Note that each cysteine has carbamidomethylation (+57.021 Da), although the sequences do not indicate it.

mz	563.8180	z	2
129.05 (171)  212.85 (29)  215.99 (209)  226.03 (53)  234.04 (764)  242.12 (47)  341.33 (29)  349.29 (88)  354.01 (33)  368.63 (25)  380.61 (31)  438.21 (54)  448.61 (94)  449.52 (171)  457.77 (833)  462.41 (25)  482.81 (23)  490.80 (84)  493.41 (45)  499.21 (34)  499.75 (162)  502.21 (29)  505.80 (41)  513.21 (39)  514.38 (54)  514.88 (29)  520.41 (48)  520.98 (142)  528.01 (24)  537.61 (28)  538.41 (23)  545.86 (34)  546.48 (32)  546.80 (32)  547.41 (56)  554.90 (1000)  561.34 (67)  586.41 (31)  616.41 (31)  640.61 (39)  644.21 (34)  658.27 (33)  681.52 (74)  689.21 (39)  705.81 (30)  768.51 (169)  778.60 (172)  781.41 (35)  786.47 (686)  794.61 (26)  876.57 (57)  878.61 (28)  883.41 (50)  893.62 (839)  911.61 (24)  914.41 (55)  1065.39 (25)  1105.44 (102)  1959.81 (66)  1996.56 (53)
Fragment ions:
- 129.05: y1-H2O
- 234.04: y2
- 341.33: b3
- 349.29: y3
- 457.77: y8²⁺
- 490.80: b9²⁺
- 514.38: y9²⁺
- 554.90: precursor-H2O²⁺
- 561.34: y5
- 768.51: y7-H2O
- 778.60: b7
- 786.47: y7
- 876.57: b8-NH3
- 893.62: b8
Peptide call: VLKPKPDDSK [99%]
Modified residues: none
Molecular formula: C50H87N13O16
Theoretical neutral mass: 1125.6394 Da
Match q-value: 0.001
Species: Desulfonema magnum
Observed mass: 1125.621 Da

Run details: The specimen is from Desulfonema magnum str. Montpellier. Cell pellets lysed in urea/thiourea buffer, reduced, alkylated, in-solution trypsin digest (1 µg); nanoLC trap-column with 25 cm C18 column, 240 min gradient; captive spray ESI, amaZon speed ETD ion trap, positive mode, top-20 MS/MS. Sample conditions: material: cells; medium: fumarate; extract: whole-cell lysate, in-solution tryptic digest (shotgun). Digest: trypsin. Analysis was carried out on Bruker Daltonics amaZon series. Low-resolution MS/MS; allow 0.5 m/z on fragment masses.